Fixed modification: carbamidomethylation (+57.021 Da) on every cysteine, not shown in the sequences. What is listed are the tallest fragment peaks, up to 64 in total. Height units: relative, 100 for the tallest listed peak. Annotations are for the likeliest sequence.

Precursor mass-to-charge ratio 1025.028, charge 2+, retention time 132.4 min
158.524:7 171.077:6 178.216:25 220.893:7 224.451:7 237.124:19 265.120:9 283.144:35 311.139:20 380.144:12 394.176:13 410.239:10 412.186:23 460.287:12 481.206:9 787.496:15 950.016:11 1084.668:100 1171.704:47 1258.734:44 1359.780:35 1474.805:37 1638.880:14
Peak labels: 1084.67 is y10; 1171.70 is y11; 1258.73 is y12; 1474.81 is y14; 1359.78 is y13; 283.14 is a2; 412.19 is b3; 311.14 is b2; 237.12 is int YT-CO; 787.50 is y7; 394.18 is b3-H2O; 380.14 is int TYD; 460.29 is y4; 265.12 is int YT
ID: FYTYDTSSPSILTLTAIR
Assignment confidence: 99%
Mods: none | Elemental formula: C94H145N21O30 | Monoisotopic mass: 2048.0466 Da | Share of listed intensity explained: 81% | Bond coverage: 9 of 17 | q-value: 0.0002 | Measured neutral mass: 2048.041 Da | Termini: one end was not made by the enzyme | Order not shown by the fragments: F1-Y2, P9-I11, L12-L14, T15-R18

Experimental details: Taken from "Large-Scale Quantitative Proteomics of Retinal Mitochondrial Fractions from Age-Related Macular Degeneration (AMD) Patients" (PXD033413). Taxon: Homo sapiens. Proteolysis: trypsin. Which instrument? Orbitrap Fusion Lumos.